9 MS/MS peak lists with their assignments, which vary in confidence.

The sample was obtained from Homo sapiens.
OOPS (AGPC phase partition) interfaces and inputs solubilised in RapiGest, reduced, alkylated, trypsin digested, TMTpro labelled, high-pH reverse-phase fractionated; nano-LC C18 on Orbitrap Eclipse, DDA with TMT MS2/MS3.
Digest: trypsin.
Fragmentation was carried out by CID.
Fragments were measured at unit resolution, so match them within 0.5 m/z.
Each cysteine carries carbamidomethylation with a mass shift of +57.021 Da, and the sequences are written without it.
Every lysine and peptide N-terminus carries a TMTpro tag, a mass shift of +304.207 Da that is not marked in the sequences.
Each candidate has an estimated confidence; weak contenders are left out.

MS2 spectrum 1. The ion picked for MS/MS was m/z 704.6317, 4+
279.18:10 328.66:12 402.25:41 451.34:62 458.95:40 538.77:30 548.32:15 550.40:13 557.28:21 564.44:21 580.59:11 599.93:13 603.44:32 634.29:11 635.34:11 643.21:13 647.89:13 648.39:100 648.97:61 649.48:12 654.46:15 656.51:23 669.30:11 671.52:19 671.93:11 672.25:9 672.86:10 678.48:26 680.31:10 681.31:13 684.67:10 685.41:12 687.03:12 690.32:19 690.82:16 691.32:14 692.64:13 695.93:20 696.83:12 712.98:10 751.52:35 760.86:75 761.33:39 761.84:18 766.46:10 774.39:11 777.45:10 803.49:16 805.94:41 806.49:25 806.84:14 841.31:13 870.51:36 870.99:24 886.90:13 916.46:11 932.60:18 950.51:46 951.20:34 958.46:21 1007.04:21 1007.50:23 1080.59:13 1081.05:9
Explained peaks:
y1: 451.34
y2: 564.44
y4: 766.46
y6^2: 648.39
y8^2: 777.45
y9^2: 805.94
y10^2: 870.51
y11^2: 950.51
y11^3: 634.29
y12^2: 1007.04
y12^3: 671.93
y13^2: 1080.59
b2: 557.28
b2^2: 279.18
b3: 656.51
b4: 803.49
b4^2: 402.25
b5: 916.46
b5^2: 458.95
b6^2: 538.77
b7^2: 603.44
b10^2: 760.86
b14^3: 751.52
Peptide: DHVFLCEGEEPKSDLK - 99%
Error: -2.4 ppm
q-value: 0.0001
Neutral mass: 2814.498 Da
Order not fixed by the main ion series: D1-H2, P11-K12, S13-D14

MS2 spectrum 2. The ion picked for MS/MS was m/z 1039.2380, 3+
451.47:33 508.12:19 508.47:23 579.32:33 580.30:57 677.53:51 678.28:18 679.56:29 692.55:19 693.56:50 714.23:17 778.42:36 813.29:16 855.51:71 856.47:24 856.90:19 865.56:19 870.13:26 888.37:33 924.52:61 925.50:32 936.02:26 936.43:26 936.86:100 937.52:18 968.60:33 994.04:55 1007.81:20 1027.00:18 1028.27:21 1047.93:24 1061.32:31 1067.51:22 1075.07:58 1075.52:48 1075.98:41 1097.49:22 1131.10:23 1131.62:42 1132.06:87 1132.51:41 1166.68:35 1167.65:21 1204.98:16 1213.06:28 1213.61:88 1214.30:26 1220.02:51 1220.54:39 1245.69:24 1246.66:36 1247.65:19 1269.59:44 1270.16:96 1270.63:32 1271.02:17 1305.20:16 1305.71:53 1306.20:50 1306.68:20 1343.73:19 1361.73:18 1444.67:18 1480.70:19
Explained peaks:
y1: 451.47
y2: 508.47
y3: 579.32
y4: 692.55
y5: 855.51
y6: 968.60
y7: 1131.62
y9: 1245.69
b7^2: 677.53
b9^2: 778.42
b12^2: 936.43
b16^2: 1131.10
b17^2: 1213.06
b18^2: 1269.59
y10-NH3: 1343.73
y5 iso1: 856.47
Peptide: IMKGEADAMSLDGGYLYIAGK - 99%
Error: +0.2 ppm
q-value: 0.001
Neutral mass: 3114.692 Da
Order not fixed by the main ion series: I1-D7, A8-M9, S10-D12

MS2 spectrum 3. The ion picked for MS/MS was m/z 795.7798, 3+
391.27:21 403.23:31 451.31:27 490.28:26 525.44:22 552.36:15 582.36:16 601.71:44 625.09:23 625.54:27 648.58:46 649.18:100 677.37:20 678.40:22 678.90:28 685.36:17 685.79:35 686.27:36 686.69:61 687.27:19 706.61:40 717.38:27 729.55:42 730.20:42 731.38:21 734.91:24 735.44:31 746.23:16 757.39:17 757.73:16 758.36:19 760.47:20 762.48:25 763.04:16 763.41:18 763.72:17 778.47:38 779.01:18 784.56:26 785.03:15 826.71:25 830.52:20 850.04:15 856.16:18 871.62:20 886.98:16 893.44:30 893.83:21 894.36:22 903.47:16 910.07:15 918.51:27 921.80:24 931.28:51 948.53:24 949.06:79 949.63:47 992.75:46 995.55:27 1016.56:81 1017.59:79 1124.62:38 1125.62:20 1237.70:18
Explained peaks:
y3: 403.23
y4: 490.28
y6: 717.38
y7: 830.52
y12^2: 685.79
b5: 903.47
b6: 1016.56
b9^2: 678.40
b10^2: 734.91
b11^2: 778.47
b14^2: 948.53
Peptide: IIEENIPELLSLNLSNNR - 90%
Error: -2.5 ppm
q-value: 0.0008
Neutral mass: 2384.318 Da
Order not fixed by the main ion series: I1-N5, P7-L9, N13-L14, N16-R18

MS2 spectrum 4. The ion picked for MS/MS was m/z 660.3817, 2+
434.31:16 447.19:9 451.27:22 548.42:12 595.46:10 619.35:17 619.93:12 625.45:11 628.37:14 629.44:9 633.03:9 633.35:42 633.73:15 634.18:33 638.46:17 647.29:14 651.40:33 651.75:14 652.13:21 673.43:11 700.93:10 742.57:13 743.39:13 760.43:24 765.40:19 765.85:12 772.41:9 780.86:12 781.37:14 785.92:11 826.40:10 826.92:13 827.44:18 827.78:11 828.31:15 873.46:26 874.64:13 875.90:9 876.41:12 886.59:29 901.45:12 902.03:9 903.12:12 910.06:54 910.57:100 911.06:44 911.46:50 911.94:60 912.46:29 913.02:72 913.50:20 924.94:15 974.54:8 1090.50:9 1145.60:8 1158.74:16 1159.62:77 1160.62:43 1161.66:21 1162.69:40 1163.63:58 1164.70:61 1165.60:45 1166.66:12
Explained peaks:
y5: 447.19
y7: 673.43
y8: 772.41
y9: 886.59
b1: 434.31
b2: 548.42
b3: 647.29
b4: 760.43
b5: 873.46
b6: 974.54
b9: 1145.60
b4-H2O: 742.57
a3: 619.35
p-H2O^2: 651.40
b5 iso1: 874.64
Peptide: ENVLITGGGR - 90%
Error: -3.1 ppm
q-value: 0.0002
Neutral mass: 1318.749 Da
Order not fixed by the main ion series: none

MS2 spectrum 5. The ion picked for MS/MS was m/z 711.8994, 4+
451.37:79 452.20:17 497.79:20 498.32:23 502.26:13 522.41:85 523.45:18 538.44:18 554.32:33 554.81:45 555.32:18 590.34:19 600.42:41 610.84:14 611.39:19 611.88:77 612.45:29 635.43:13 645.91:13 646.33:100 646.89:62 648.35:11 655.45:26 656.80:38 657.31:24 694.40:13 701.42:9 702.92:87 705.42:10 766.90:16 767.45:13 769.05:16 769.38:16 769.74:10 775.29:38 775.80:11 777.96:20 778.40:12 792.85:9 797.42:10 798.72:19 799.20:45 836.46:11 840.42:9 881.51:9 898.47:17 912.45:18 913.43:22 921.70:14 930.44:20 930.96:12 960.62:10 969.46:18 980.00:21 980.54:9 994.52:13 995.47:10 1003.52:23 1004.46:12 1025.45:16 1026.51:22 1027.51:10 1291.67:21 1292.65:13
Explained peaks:
y1: 451.37
y2: 522.41
y3: 635.43
y11^2: 766.90
y14^2: 921.70
b2: 590.34
b3: 705.42
b6: 1003.52
b8^2: 600.42
b11^2: 777.96
b5-H2O: 898.47
y1 iso1: 452.20
y2 iso1: 523.45
b6 iso1: 1004.46
Peptide: WVDPNSPVLLEDPVLCALAK - 90%
Error: -2.4 ppm
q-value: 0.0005
Neutral mass: 2843.568 Da
Order not fixed by the main ion series: W1-V2, P4-S6, P7-V8, L10-E11, D12-A17

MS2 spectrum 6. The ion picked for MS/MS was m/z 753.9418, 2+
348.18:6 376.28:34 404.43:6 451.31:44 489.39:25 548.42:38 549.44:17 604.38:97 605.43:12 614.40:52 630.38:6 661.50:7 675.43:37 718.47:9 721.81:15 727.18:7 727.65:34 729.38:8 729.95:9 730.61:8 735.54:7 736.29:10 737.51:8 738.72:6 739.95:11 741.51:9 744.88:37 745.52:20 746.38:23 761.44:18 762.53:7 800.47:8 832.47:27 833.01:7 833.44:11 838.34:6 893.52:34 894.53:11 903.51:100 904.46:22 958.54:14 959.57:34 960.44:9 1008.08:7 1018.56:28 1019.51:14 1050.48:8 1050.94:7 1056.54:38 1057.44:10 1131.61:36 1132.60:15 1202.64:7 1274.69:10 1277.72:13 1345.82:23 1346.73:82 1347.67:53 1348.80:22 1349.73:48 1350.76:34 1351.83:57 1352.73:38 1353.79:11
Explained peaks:
y1: 451.31
y2: 614.40
y3: 761.44
y4: 832.47
y5: 903.51
y6: 1018.56
y7: 1131.61
b1: 376.28
b2: 489.39
b3: 604.38
b4: 675.43
b5: 746.38
b6: 893.52
b7: 1056.54
a1: 348.18
a5: 718.47
p-H2O^2: 744.88
b3 iso1: 605.43
y3 iso1: 762.53
b6 iso1: 894.53
y5 iso1: 904.46
y6 iso1: 1019.51
b7 iso1: 1057.44
y7 iso1: 1132.60
Peptide: ALDAAFYK - 99%
Error: -3.2 ppm
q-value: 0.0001
Neutral mass: 1505.869 Da
Order not fixed by the main ion series: none

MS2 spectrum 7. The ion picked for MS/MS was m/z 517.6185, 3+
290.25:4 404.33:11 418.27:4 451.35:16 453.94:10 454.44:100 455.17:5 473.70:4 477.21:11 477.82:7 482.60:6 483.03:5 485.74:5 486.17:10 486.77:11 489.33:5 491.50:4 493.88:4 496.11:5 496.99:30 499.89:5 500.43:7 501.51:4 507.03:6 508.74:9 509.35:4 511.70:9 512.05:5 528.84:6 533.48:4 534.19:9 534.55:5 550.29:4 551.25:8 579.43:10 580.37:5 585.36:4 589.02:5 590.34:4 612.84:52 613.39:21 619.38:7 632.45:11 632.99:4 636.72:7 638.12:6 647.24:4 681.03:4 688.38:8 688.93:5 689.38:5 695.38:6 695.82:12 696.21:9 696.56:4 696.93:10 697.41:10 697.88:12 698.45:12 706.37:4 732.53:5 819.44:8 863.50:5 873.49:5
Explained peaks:
y4: 551.25
y5: 688.38
y6: 819.44
b1: 404.33
b3: 619.38
b4: 732.53
b5: 863.50
p-H2O^3: 511.70
Peptide: VNTLMHYNVR - 90%
Error: -1.5 ppm
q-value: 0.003
Neutral mass: 1549.834 Da
Order not fixed by the main ion series: N2-T3, Y7-R10

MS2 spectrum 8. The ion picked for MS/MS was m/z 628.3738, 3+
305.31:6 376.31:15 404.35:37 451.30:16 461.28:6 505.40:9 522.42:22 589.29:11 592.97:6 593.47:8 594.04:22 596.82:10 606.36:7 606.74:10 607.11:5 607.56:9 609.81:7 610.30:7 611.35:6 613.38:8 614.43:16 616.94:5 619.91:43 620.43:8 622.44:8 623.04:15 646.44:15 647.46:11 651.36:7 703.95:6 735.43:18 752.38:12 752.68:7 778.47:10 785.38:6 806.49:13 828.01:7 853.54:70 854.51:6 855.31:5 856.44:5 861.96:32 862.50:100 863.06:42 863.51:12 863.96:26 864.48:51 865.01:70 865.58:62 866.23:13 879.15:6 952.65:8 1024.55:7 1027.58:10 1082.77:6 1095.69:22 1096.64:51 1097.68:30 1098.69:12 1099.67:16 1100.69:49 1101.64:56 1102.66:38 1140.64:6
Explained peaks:
y8^2: 522.42
y9: 1140.64
b2: 461.28
b3: 589.29
b4: 646.44
b11^2: 778.47
p-H2O^3: 622.44
Peptide: GVQGPPGPAGKPGR - 90%
Error: -2.0 ppm
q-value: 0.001
Neutral mass: 1882.100 Da
Order not fixed by the main ion series: G1-V2, G7-K11, P12-R14

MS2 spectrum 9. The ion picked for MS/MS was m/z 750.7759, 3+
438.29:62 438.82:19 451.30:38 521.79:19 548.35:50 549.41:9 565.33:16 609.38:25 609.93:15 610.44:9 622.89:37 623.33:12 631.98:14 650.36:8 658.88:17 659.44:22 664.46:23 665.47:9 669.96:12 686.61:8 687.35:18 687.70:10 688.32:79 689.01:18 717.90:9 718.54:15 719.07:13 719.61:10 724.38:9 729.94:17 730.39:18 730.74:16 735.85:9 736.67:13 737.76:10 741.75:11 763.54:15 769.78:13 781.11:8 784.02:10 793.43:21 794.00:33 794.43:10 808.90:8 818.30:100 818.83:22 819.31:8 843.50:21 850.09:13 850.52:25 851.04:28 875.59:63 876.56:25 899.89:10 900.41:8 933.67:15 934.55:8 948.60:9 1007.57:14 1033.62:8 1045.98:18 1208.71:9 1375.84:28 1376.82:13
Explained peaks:
y1: 451.30
y5: 875.59
y5^2: 438.29
b6: 1007.57
b9^2: 631.98
b10: 1375.84
b10^2: 688.32
b14^2: 900.41
y3-NH3: 664.46
y3-NH3 iso1: 665.47
b10 iso1: 1376.82
Peptide: LQGYQLPSALPPVMK - 60%
Neutral mass: 2249.306 Da